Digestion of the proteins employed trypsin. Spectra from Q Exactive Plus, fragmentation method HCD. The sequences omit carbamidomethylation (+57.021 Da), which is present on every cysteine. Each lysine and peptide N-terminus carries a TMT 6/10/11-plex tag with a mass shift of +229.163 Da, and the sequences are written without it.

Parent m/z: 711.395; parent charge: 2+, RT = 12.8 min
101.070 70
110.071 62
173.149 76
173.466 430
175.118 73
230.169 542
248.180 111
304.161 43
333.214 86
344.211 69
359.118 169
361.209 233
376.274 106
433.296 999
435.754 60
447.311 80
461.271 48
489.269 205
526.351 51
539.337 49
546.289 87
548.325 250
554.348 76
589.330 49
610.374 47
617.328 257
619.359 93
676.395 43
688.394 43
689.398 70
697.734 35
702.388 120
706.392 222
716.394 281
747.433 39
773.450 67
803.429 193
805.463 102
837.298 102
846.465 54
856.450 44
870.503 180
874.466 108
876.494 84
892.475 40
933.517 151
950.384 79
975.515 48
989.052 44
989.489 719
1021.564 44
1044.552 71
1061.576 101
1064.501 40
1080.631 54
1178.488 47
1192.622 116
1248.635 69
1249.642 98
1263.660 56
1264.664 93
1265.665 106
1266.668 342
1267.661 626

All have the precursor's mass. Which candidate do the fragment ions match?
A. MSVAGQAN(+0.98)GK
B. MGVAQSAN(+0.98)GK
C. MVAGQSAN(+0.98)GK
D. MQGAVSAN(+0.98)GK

D, which is MQGAVSAN(+0.98)GK. b and y ion matches: 10 for A, 11 for B, 11 for C and 17 for D.

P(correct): 99%
Peak assignments: immonium Q (101.07), tag ion (230.17), a1 (333.21), b1 (361.21), y1 (376.27), y2 (433.30), a2 (461.27), b2 (489.27), b3 (546.29), y3 (548.33), a4 (589.33), b4 (617.33), y4 (619.36), prec-H2O^2 (702.39), y5 (706.39), b5 (716.39), b6 (803.43), y6 (805.46), a7 (846.47), b7-H2O (856.45), b7 (874.47), y7 (876.49), y8 (933.52), b8 (989.49), y9-NH3 (1044.55), y9 (1061.58)